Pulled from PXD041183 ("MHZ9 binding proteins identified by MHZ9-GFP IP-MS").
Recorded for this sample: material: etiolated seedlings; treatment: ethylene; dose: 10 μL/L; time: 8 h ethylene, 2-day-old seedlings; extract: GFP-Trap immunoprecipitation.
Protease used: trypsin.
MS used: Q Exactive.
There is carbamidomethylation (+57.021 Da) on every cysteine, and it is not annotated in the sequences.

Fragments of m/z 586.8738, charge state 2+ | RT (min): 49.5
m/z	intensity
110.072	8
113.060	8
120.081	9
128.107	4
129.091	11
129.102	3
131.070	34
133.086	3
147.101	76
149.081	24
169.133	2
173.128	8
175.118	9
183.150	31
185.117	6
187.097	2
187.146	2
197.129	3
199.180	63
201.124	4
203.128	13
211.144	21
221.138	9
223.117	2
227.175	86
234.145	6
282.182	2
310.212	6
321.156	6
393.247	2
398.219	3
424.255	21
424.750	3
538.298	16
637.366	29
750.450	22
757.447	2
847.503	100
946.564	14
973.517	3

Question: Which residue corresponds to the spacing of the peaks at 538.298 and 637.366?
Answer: The step is 99.068; valine (V) has residue mass 99.068 and matches it.

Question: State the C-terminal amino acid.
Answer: Arginine [R].

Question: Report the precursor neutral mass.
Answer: (m/z − 1.00728) × 2 = 1171.733 Da.

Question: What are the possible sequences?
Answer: LLVPLVTVYR
Conf.: confident, 99%
Alternative assignments: none

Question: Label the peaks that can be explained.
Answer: y7+ (847.50), b2+ (227.18), a2+ (199.18), int(PL-CO) (183.15), y5+ (637.37), y6+ (750.45), y7++ (424.26), int(PL) (211.14), y4+ (538.30), y8+ (946.56), y1+ (175.12), int(VT-CO) (173.13), y2-NH3+ (321.16), int(LVP) (310.21), int(VT) (201.12), int(VP) (197.13), int(VP-CO) (169.13)

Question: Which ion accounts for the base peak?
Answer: That's y7+ at m/z 847.503, in other words the last 7 residues (PLVTVYR), charge 1+.